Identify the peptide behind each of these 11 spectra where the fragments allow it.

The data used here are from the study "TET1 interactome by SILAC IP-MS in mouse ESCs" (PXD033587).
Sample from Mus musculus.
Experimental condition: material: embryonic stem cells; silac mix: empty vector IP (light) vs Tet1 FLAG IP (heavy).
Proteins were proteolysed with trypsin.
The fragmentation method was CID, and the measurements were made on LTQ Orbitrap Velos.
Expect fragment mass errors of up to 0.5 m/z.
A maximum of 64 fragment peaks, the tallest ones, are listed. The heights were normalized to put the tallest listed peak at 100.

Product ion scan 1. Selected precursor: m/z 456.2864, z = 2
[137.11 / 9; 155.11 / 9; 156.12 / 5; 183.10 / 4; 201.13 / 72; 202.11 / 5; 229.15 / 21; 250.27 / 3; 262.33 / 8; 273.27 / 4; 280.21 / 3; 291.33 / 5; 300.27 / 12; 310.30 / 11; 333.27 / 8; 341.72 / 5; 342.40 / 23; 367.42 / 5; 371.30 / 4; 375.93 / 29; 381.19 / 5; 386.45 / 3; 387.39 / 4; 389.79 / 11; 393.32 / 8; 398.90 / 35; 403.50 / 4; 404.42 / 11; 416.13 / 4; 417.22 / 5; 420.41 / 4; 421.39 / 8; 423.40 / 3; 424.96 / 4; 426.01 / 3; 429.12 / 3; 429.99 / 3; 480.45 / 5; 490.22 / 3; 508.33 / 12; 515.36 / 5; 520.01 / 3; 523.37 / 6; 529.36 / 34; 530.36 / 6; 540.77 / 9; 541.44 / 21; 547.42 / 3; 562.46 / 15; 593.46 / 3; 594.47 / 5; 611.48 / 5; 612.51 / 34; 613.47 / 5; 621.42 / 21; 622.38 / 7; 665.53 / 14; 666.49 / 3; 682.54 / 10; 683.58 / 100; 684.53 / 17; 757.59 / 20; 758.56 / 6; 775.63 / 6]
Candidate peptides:
#1 DIAAHIK[Label:13C(6)15N(2)]K[Label:13C(6)15N(2)] - very high, 99%
Labelled peaks: y1 (155.11) | y2 (291.33) | y3 (404.42) | y4 (541.44) | y5 (612.51) | y6 (683.58) | y6^2 (342.40) | y7^2 (398.90) | b2 (229.15) | b3 (300.27) | b4 (371.30) | b5 (508.33) | b6 (621.42) | b7 (757.59) | y1-H2O (137.11) | y2-H2O (273.27) | y3-H2O (386.45) | y3-NH3 (387.39) | y5-H2O (594.47) | y6-H2O (665.53) | b5-H2O (490.22) | a2 (201.13) | a6 (593.46) | y5+i (613.47) | b6+i (622.38) | y6+i (684.53) | b7+i (758.56)

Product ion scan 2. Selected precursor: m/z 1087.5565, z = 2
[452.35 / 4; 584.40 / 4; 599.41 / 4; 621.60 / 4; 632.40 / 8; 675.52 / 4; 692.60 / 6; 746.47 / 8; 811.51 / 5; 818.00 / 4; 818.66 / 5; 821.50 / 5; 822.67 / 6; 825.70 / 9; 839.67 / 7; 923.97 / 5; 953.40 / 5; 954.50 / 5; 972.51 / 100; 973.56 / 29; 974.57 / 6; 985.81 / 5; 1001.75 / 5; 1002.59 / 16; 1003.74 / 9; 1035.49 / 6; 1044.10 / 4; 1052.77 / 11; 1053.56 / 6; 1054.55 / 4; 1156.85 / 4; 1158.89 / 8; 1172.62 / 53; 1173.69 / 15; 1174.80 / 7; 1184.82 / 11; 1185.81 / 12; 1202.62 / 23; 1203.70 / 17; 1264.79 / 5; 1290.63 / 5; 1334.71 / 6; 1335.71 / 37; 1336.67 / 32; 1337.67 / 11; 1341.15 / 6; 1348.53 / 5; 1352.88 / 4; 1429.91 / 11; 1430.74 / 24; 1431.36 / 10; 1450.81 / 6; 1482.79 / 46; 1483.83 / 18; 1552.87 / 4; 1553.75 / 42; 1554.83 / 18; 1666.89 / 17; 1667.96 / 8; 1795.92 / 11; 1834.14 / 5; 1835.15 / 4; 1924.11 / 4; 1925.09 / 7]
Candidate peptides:
#1 NK[Label:13C(6)15N(2)]QEIAFYSLPEFEEWK[Label:13C(6)15N(2)] - very high, 99%
Protein: DNA topoisomerase 2-alpha (Top2a, Q01320)
Position in protein: 582-598
Protein's organism: Mus musculus
Labelled peaks: y4 (599.41) | y5 (746.47) | y7 (972.51) | y9 (1172.62) | y10 (1335.71) | y11 (1482.79) | y12 (1553.75) | y13 (1666.89) | y14 (1795.92) | y15 (1924.11) | b6 (692.60) | b7 (839.67) | b8 (1002.59) | b10 (1202.62) | y3-H2O (452.35) | y7-H2O (954.50) | b6-NH3 (675.52) | b7-H2O (821.50) | a7 (811.51) | y7+i (973.56) | b8+i (1003.74) | y9+i (1173.69) | b10+i (1203.70) | y10+i (1336.67) | y11+i (1483.83) | y12+i (1554.83) | y13+i (1667.96)

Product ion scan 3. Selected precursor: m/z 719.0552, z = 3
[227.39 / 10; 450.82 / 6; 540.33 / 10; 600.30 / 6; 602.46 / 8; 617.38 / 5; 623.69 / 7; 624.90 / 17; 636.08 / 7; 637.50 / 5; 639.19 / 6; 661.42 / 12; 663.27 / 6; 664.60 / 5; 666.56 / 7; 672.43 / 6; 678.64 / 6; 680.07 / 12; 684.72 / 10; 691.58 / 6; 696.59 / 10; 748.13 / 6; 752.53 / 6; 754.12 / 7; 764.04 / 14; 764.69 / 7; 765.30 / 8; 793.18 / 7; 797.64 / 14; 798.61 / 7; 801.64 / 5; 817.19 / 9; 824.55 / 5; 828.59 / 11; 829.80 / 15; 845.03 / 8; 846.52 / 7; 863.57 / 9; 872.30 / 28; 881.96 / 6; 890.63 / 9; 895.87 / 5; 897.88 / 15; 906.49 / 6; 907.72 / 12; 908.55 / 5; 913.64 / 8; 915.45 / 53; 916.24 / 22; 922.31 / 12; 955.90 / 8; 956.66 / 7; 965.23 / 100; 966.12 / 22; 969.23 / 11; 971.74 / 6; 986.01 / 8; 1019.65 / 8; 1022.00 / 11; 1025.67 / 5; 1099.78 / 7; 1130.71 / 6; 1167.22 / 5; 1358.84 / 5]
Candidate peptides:
#1 LLVSSEDYGR[Label:13C(6)15N(4)]DLTGVQNLR[Label:13C(6)15N(4)] - very high, 99%
Protein: Spectrin alpha chain, non-erythrocytic 1 (Sptan1, P16546)
Position in protein: 1785-1803
Protein's organism: Mus musculus
Labelled peaks: y4 (540.33) | y6 (696.59) | y7 (797.64) | y9 (1025.67) | y11^2 (624.90) | y13^2 (764.04) | y14^2 (828.59) | y15^2 (872.30) | y16^2 (915.45) | y17^2 (965.23) | y18^2 (1022.00) | b2 (227.39) | b8 (907.72) | b10 (1130.71) | b11^2 (623.69) | b12 (1358.84) | b12^2 (680.07) | y6-H2O (678.64) | y7+i (798.61) | b8+i (908.55)

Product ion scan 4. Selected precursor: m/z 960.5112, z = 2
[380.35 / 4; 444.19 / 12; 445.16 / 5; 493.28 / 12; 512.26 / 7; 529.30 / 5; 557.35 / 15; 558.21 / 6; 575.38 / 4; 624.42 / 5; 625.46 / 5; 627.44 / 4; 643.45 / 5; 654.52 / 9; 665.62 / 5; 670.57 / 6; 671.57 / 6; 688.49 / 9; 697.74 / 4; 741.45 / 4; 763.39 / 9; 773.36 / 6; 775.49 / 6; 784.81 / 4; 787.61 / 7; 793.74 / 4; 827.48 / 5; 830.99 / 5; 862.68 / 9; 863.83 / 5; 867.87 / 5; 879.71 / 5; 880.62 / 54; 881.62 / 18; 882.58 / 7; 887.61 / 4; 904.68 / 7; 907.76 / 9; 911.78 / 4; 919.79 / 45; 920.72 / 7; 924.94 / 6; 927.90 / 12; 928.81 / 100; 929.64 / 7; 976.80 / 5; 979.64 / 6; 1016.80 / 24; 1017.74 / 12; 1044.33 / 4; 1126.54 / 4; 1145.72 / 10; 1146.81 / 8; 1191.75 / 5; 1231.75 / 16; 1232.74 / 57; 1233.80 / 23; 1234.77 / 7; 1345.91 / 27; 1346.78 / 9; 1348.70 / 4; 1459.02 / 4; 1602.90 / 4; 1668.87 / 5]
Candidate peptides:
#1 EGM[Oxidation]QLISEK[Label:13C(6)15N(2)]PETEAVVK[Label:13C(6)15N(2)] - very high, 99%
Protein: Spectrin beta chain, non-erythrocytic 1 (Sptbn1, Q62261)
Position in protein: 1336-1352
Protein's organism: Mus musculus
Labelled peaks: y6 (654.52) | y8 (880.62) | y9 (1016.80) | y10 (1145.72) | y11 (1232.74) | y12 (1345.91) | y13 (1459.02) | b5 (575.38) | b6 (688.49) | b7 (775.49) | y8-H2O (862.68) | b4-H2O (444.19) | b5-H2O (557.35) | b6-H2O (670.57) | b6-NH3 (671.57) | b5-H2O+i (558.21) | y8-H2O+i (863.83) | y8+i (881.62) | y9+i (1017.74) | y10+i (1146.81) | y11+i (1233.80) | y12+i (1346.78)

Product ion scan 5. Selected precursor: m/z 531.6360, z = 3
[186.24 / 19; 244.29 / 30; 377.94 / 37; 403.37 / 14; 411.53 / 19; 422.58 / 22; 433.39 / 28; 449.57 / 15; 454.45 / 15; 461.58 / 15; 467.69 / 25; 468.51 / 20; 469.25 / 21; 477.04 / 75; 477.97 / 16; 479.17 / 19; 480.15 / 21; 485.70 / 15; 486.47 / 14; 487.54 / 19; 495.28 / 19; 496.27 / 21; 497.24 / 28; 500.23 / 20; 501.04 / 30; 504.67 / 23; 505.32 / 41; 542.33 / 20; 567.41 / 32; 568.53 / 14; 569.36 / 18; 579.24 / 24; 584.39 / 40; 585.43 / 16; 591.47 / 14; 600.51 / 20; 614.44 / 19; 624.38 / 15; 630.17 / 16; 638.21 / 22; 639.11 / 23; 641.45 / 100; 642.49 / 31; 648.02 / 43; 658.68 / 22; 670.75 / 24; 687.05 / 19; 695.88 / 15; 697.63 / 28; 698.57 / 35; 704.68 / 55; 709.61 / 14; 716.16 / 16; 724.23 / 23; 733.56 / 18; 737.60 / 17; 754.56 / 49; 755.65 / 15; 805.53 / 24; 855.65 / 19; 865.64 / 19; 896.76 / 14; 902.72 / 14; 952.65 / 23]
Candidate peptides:
#1 [Carbamidomethyl]-KIENVPTGPNNKPK - low, 60%
#2 K[Carbamidomethyl]IENVPTGPNNKPK - very low, 25%
The site of the modification is ambiguous.
Labelled peaks for the first candidate: y2 (244.29) | y5 (600.51) | y6 (697.63) | y7 (754.56) | y7^2 (377.94) | y8 (855.65) | y9 (952.65) | y9^2 (477.04) | y12^2 (648.02) | y13^2 (704.68) | b1 (186.24) | b4 (542.33) | b5 (641.45) | b13^2 (724.23) | b5+i (642.49) | y7+i (755.65)

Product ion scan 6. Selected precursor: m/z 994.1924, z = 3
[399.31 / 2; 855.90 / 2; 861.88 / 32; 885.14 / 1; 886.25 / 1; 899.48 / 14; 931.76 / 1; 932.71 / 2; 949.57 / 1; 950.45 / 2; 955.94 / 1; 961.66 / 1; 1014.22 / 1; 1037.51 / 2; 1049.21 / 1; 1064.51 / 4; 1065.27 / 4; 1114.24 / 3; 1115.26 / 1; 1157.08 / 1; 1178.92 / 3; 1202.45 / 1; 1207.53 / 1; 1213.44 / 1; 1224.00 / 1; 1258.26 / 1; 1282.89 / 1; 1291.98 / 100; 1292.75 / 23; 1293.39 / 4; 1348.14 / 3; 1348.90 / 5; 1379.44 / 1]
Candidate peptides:
#1 GEVLPEEVTEESLEESVGK[Label:13C(6)15N(2)]PLYLIFR[Label:13C(6)15N(4)] - high, 90%
Protein: Integrator complex subunit 3 (Ints3, Q7TPD0)
Position in protein: 631-656
Protein's organism: Mus musculus
Labelled peaks: y18^2 (1064.51) | y19^2 (1114.24) | y20^2 (1178.92) | y22^2 (1291.98) | y22^3 (861.88) | y23^2 (1348.14) | y23^3 (899.48)

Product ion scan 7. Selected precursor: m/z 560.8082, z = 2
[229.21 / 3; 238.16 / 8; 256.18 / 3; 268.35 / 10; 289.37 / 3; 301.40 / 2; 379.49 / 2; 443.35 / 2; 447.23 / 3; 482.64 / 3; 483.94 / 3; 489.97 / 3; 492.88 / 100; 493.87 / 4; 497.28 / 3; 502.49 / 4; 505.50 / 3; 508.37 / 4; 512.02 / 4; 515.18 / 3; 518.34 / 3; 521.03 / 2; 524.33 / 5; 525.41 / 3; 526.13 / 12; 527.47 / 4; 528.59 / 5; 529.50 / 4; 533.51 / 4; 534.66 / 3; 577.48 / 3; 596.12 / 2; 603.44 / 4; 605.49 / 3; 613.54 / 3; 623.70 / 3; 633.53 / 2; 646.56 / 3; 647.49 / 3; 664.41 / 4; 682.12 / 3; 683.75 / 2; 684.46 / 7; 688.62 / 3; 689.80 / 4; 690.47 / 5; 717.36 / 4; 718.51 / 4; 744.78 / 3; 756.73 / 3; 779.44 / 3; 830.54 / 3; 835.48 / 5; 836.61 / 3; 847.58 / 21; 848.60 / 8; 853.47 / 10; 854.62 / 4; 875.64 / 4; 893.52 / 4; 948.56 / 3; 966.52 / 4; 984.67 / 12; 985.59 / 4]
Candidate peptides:
#1 K[Label:13C(6)15N(2)]HYASEEIK[Label:13C(6)15N(2)] - very high, 99%
Protein: Spectrin beta chain, non-erythrocytic 1 (Sptbn1, Q62261)
Position in protein: 1981-1989
Protein's organism: Mus musculus
Labelled peaks: y2 (268.35) | y4 (526.13) | y5 (613.54) | y6 (684.46) | y7 (847.58) | y8 (984.67) | y8^2 (492.88) | b7 (853.47) | y7-NH3 (830.54) | b2-H2O (256.18) | b5-H2O (577.48) | b7-H2O (835.48) | b8-H2O (948.56) | b7-H2O+i (836.61) | y7+i (848.60) | b7+i (854.62) | y8+i (985.59)

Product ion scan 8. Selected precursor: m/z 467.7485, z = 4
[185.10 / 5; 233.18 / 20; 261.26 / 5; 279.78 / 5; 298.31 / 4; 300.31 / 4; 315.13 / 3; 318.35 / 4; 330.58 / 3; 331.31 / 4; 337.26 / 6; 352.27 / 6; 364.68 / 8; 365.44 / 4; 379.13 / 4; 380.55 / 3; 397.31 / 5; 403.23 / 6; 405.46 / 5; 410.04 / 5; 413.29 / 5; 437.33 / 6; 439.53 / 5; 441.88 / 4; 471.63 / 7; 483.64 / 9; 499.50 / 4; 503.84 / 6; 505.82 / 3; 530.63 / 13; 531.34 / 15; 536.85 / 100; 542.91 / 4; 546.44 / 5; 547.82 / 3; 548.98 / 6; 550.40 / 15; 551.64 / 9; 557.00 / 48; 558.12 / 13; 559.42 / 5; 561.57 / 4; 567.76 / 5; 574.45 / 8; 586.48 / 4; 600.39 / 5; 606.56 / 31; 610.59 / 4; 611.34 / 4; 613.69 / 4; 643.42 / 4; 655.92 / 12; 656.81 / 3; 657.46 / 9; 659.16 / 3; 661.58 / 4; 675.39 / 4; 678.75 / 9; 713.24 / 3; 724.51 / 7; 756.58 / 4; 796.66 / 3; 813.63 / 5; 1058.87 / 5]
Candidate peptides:
#1 FIC[Carbamidomethyl]HVVGITYQHIDR[Label:13C(6)15N(4)] - very high, 99%
Protein: Eukaryotic translation initiation factor 3 subunit K (Eif3k, Q9DBZ5)
Position in protein: 141-155
Protein's organism: Mus musculus
Labelled peaks: y1 (185.10) | y2 (300.31) | y3 (413.29) | y4 (550.40) | y5 (678.75) | y9^2 (557.00) | y10^2 (606.56) | y11^2 (655.92) | y12^2 (724.51) | y12^3 (483.64) | y13^3 (536.85) | b2 (261.26) | b5 (657.46) | b6 (756.58) | b7 (813.63) | b3-H2O (403.23) | a2 (233.18)

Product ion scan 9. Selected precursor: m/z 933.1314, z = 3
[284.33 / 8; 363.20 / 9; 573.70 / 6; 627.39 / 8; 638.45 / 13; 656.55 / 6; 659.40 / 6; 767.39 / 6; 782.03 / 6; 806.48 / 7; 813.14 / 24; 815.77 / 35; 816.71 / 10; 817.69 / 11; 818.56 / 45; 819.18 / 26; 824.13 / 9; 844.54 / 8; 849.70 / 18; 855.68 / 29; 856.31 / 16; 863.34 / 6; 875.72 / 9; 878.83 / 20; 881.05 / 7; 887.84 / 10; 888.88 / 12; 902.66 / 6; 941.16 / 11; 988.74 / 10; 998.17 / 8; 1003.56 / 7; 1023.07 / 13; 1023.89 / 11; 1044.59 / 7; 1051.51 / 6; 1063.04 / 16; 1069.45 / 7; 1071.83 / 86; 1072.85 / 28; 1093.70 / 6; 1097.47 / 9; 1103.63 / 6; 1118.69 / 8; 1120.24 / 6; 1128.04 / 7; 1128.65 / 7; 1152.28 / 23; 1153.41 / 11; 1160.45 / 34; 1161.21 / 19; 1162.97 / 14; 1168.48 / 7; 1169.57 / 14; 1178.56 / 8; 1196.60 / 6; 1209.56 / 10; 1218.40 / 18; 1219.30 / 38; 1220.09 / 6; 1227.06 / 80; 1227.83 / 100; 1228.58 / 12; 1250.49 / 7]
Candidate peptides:
#1 SGAEPTIFNNHPNTHSAGSR[Label:13C(6)15N(4)]PHPPEK[Label:13C(6)15N(2)] - very high, 99%
Protein: Methylcytosine dioxygenase TET1 (Tet1, Q3URK3)
Position in protein: 819-844
Protein's organism: Mus musculus
Labelled peaks: y2 (284.33) | y10 (1093.70) | y12^2 (659.40) | y15^2 (815.77) | y17^2 (941.16) | y18^2 (998.17) | y19^2 (1071.83) | y20^2 (1128.04) | y21^2 (1178.56) | y22^2 (1227.06) | y22^3 (818.56) | b11 (1168.48) | b17^2 (888.88) | b22^2 (1160.45) | b23^2 (1209.56) | y3-H2O (363.20) | y21-H2O^2 (1169.57) | b7-H2O (638.45) | a10 (1003.56)

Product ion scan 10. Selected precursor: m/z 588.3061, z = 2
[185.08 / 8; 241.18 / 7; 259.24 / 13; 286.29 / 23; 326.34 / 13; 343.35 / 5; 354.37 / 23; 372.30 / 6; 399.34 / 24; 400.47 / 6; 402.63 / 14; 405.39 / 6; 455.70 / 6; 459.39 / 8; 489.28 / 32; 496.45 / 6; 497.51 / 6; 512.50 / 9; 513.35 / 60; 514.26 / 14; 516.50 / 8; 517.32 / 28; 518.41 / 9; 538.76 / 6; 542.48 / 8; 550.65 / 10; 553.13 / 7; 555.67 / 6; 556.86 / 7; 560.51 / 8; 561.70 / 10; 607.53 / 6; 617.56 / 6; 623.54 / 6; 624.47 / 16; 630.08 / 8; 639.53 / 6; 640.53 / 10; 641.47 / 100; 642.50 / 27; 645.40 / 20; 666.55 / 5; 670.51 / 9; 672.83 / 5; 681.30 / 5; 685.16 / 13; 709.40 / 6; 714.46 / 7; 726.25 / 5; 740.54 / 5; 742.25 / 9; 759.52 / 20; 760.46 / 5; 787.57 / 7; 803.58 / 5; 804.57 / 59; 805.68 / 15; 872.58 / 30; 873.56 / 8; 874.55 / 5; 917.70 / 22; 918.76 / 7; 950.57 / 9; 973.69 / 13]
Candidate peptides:
#1 EELYQNLTR[Label:13C(6)15N(4)] - very high, 99%
Protein: Spectrin alpha chain, non-erythrocytic 1 (Sptan1, P16546)
Position in protein: 2427-2435
Protein's organism: Mus musculus
Labelled peaks: y1 (185.08) | y2 (286.29) | y3 (399.34) | y4 (513.35) | y5 (641.47) | y6 (804.57) | y7 (917.70) | y7^2 (459.39) | b2 (259.24) | b3 (372.30) | y4-NH3 (496.45) | y5-H2O (623.54) | y5-NH3 (624.47) | y6-NH3 (787.57) | b2-H2O (241.18) | b3-H2O (354.37) | b4-H2O (517.32) | b5-H2O (645.40) | b6-H2O (759.52) | b7-H2O (872.58) | y3+i (400.47) | y4+i (514.26) | b4-H2O+i (518.41) | y5+i (642.50) | y6+i (805.68) | b7-H2O+i (873.56) | y7+i (918.76)

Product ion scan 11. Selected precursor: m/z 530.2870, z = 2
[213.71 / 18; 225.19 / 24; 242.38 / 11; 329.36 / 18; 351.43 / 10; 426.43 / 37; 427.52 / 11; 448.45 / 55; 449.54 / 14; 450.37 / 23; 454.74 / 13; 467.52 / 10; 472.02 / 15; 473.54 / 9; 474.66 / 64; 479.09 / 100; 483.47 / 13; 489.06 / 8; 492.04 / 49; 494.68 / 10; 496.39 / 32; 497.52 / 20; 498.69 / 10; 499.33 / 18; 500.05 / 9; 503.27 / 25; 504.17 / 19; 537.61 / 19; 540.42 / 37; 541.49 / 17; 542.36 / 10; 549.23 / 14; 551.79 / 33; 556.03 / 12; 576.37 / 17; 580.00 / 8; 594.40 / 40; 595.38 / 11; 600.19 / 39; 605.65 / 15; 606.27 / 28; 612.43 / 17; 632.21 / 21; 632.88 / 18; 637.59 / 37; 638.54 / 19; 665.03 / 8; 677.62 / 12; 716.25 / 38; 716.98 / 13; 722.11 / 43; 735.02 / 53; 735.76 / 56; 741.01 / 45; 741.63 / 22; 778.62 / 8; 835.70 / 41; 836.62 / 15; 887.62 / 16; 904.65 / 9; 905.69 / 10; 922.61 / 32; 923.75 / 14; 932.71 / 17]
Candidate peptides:
#1 HSGTGATPPVK[Label:13C(6)15N(2)] - high, 90%
Protein: Paired amphipathic helix protein Sin3a (Sin3a, Q60520)
Position in protein: 430-440
Protein's organism: Mus musculus
Labelled peaks: y3 (351.43) | y4 (448.45) | y7 (677.62) | y8 (778.62) | y9 (835.70) | y10 (922.61) | b2 (225.19) | b7 (612.43) | b10 (905.69) | b7-H2O (594.40) | b10-H2O (887.62) | y4+i (449.54) | b7-H2O+i (595.38) | y9+i (836.62) | y10+i (923.75)